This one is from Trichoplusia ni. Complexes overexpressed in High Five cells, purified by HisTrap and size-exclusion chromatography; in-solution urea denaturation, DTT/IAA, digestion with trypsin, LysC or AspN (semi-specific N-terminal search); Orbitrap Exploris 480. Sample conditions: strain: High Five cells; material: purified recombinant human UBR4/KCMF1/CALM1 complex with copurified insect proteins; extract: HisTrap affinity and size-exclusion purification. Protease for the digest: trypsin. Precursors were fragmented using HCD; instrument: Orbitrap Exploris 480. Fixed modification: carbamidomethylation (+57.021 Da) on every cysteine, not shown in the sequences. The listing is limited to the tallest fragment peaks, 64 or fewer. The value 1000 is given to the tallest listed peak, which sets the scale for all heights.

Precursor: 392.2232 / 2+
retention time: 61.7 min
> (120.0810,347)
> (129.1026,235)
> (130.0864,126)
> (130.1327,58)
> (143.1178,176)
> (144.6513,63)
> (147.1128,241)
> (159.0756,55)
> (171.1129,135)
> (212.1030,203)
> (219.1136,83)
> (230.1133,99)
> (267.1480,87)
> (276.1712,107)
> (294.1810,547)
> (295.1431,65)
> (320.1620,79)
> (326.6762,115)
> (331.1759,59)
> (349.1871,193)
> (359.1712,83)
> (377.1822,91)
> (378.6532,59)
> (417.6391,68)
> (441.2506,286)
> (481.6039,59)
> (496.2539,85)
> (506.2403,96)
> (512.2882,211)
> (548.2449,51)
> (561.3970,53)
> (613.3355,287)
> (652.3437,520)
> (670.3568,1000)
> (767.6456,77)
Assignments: y_1 (147.1128), y_2 (294.1810), y_3 (441.2506), y_4 (512.2882), y_5 (613.3355), y_6 (670.3568), b_2 (171.1129), y_1-H2O (129.1026), y_1-NH3 (130.0864), y_2-H2O (276.1712), y_6-H2O (652.3437), y_6-H2O²⁺ (326.6762), a_2 (143.1178), int. GT (159.0756), int. GTA-H2O (212.1030), int. AF (219.1136), int. GTA (230.1133), int. FF-CO (267.1480), int. FF (295.1431), int. TAF (320.1620), int. GTAF (377.1822), imm. F (120.0810)
Plausible peptides: {"LGTAFFK": "high, 99%"}
PTMs: none
Mass error: -1.1 ppm
Matched intensity: 84%
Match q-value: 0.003
From protein: Cleavage and polyadenylation specificity factor subunit 5 (LOC113508922, A0A7E5X3X5)
Protein positions: 99-105
Species: Trichoplusia ni
Cleavage: one end was not made by the enzyme
Order not shown by the fragments: none